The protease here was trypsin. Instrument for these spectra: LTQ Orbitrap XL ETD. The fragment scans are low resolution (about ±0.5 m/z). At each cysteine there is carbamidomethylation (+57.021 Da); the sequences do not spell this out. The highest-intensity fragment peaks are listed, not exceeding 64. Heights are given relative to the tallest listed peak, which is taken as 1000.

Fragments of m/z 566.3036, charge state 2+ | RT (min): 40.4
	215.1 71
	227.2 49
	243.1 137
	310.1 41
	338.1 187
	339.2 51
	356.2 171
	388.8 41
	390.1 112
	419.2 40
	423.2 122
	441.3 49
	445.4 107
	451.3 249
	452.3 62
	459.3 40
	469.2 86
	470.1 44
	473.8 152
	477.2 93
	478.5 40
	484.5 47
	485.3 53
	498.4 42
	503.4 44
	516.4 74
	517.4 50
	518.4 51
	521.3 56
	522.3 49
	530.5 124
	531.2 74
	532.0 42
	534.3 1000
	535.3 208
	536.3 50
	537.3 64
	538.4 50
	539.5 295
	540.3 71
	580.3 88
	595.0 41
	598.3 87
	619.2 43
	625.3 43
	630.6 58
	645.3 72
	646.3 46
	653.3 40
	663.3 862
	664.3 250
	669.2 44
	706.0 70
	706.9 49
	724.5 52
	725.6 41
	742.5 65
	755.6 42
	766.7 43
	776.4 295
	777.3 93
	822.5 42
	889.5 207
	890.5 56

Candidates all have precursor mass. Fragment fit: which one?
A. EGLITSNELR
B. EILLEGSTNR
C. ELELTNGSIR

The answer is B. Number of matched b and y ions: 2 for A, 13 for B and 4 for C.

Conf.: almost certain, 99%
Ion assignments: a2 (215.1), b2 (243.1), b3-H2O (338.1), b3 (356.2), y3 (390.1), a4 (441.3), y8(2+) (445.4), b4-H2O (451.3), y4-H2O (459.3), b4 (469.2), y4 (477.2), y5 (534.3), y5 isotope (535.3), b5-H2O (580.3), b5 (598.3), y6-H2O (645.3), y6 (663.3), y6 isotope (664.3), b7-H2O (724.5), b7 (742.5), y7 (776.4), y7 isotope (777.3), y8 (889.5), y8 isotope (890.5)